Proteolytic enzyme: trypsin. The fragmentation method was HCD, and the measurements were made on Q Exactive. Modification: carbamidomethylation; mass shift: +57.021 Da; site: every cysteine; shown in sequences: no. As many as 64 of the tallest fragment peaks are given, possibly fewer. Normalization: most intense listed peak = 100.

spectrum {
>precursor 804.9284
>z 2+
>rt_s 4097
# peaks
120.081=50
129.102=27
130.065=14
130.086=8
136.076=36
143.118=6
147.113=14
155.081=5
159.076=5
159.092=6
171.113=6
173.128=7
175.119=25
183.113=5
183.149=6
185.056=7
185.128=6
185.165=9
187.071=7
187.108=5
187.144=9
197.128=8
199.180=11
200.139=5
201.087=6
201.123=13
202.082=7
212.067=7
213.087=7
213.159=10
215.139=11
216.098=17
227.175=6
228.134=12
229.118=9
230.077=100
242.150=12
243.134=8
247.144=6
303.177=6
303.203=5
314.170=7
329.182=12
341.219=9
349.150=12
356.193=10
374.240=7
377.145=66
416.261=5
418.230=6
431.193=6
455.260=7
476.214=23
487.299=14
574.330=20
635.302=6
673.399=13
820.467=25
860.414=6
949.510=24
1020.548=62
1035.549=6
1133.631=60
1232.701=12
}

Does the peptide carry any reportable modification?
No modification to report.

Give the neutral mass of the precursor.
It is 1607.842 Da, since (m/z − 1.00728) × 2 gives that value.

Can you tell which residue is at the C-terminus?
Arginine (R).

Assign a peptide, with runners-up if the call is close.
DNFVIAEFVSAIQR [very strong]

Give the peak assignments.
120.081 -> imm(F) | 159.076 -> internal SA | 175.119 -> y1 | 185.128 -> internal IA | 185.165 -> internal VI-CO | 187.108 -> internal VS | 201.087 -> internal AE | 202.082 -> a2 | 212.067 -> b2-H2O | 213.159 -> internal VI | 230.077 -> b2 | 242.150 -> internal IQ | 247.144 -> internal FV | 303.177 -> y2 | 314.170 -> internal IAE | 349.150 -> a3 | 377.145 -> b3 | 416.261 -> y3 | 476.214 -> b4 | 487.299 -> y4 | 574.330 -> y5 | 673.399 -> y6 | 820.467 -> y7 | 949.510 -> y8 | 1020.548 -> y9 | 1133.631 -> y10 | 1232.701 -> y11